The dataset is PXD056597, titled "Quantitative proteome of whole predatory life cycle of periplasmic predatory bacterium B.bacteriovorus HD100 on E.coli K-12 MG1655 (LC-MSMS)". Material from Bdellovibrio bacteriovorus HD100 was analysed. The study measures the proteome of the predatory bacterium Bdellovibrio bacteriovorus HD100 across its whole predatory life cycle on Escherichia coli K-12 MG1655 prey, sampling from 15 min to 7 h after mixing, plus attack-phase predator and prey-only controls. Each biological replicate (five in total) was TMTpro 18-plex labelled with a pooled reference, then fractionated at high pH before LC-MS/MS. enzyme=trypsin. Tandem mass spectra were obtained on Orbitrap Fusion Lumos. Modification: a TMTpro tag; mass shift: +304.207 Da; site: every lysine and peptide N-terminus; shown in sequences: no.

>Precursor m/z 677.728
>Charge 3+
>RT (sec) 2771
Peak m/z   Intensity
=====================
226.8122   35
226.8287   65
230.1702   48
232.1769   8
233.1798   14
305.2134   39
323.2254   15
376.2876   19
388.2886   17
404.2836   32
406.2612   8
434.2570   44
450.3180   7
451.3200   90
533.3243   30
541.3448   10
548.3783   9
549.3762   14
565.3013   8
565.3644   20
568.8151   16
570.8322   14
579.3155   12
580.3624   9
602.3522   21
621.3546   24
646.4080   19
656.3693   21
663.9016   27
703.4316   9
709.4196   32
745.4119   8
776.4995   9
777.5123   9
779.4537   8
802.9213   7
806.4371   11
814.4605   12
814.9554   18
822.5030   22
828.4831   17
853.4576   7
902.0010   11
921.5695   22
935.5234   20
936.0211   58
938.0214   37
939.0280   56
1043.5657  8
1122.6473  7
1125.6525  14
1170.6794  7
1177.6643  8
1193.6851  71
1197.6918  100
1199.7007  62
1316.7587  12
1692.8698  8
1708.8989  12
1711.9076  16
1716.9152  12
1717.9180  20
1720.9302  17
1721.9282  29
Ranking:
1. VHDKDFTEK | high, 99%
Formula: C73[13C]21H150N16[15N]6O26
Monoisotopic mass: 2030.1618 Da
Bonds covered: 6 of 8
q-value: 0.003
Source protein: Phospholipase D family protein (Bd1516, Q6MMV7)
Neutral mass: 2030.162 Da
Stretches of unproven order: K4-D5, F6-T7
Fragment matches:
451.3200 → y1
305.2134 → cleaved tag
404.2836 → b1
656.3693 → b3
602.3522 → b5 2+
376.2876 → a1
814.9554 → y8 2+ isotope
828.4831 → y4
814.4605 → y8 2+
541.3448 → b2
580.3624 → y2
Likely also present: EVIGSGGK (2+), giving b2 533.3243, y3 565.3644, b3 646.4080, b4 703.4316, y5 709.4196, y6 822.5030, y7 921.5695